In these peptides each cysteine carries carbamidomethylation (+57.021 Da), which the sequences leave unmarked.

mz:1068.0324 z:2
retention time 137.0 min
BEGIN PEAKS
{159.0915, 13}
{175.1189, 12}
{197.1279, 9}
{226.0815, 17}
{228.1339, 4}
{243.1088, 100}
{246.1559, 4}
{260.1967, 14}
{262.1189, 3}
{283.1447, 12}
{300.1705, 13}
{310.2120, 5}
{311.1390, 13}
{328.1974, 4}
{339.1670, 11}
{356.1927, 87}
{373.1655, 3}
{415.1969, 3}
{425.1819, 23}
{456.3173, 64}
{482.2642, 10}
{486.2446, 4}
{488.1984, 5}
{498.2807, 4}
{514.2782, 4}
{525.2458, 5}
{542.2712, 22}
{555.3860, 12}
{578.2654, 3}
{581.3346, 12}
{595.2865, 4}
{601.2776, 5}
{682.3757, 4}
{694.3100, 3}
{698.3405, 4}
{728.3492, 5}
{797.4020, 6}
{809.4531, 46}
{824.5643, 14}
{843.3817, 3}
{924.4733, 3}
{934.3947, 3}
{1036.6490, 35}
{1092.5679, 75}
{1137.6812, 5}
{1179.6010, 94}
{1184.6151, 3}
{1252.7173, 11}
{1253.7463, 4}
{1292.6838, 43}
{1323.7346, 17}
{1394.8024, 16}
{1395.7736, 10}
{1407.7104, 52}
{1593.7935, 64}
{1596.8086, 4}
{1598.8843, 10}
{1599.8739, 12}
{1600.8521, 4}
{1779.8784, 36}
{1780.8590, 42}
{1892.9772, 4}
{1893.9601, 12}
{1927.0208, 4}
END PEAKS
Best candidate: NQLWWDISPADSYSLLAR (0.99)
Modified residues: none
Molecular formula: C98H143N25O29
Precursor mass error: +0.9 ppm
Matched intensity: 63%
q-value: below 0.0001
Protein: Daunorubicin ABC transporter ATP-binding protein (B9G79_01585, A0A1Z3N4E3)
Taxon: Bdellovibrio bacteriovorus
Peak assignments: 175.1189 y1+, 246.1559 y2+, 809.4531 y7+, 924.4733 y8+, 1092.5679 y10+, 1179.6010 y11+, 1292.6838 y12+, 1407.7104 y13+, 1593.7935 y14+, 797.4020 y14++, 1779.8784 y15+, 243.1088 b2+, 356.1927 b3+, 542.2712 b4+, 728.3492 b5+, 843.3817 b6+, 226.0815 b2-NH3+, 339.1670 b3-NH3+, 525.2458 b4-NH3+, 328.1974 a3+, 514.2782 a4+, 300.1705 internal LW, 373.1655 internal WW, 415.1969 internal WDI, 601.2776 internal LWWD, 159.0915 imm W

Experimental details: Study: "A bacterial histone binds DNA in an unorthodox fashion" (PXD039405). Conditions of this sample: organism: Bdellovibrio bacteriovorus; material: cells; extract: whole cell extract; method: Q Exactive, HCD, 120 min gradient. Digestion was done with trypsin. The experiment used HCD for fragmentation.